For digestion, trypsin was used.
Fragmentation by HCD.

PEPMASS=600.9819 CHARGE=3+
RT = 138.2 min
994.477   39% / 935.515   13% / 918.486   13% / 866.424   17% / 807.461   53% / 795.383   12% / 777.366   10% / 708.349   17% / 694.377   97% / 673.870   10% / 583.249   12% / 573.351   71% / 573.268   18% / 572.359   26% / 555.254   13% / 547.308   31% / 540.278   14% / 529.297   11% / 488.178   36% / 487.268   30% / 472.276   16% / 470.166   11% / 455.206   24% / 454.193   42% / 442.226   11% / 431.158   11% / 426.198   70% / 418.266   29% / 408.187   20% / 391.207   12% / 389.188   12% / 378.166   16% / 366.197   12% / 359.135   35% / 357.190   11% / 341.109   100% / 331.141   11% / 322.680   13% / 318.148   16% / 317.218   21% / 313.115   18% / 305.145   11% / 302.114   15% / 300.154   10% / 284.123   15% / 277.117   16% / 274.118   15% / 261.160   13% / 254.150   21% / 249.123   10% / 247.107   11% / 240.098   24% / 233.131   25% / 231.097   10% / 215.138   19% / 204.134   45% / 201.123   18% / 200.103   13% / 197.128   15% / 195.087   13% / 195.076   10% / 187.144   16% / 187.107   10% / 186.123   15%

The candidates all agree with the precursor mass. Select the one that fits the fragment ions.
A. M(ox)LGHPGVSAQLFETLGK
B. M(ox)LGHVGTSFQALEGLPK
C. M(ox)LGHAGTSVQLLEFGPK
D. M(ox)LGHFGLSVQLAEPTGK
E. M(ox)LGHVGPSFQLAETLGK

A

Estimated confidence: 99%
Peak labels: 694.38: y6; 807.46: y7; 204.13: y2; 994.48: b10; 547.31: y5; 418.27: y4; 233.13: a2; 455.21: b4; 254.15: b3-CH4SO; 317.22: y3; 201.12: y4-NH3(2+); 708.35: b7; 866.42: b9; 318.15: b3; 378.17: int. FET; 197.13: b2-CH4SO; 186.12: y2-H2O; 540.28: int. PGVSAQ; 918.49: y8-NH3; 935.52: y8; 795.38: b8; 391.21: b4-CH4SO; 389.19: b8-H2O(2+); 305.15: b6(2+); 529.30: y5-H2O; 777.37: b8-H2O; 187.11: y2-NH3; 673.87: y13(2+)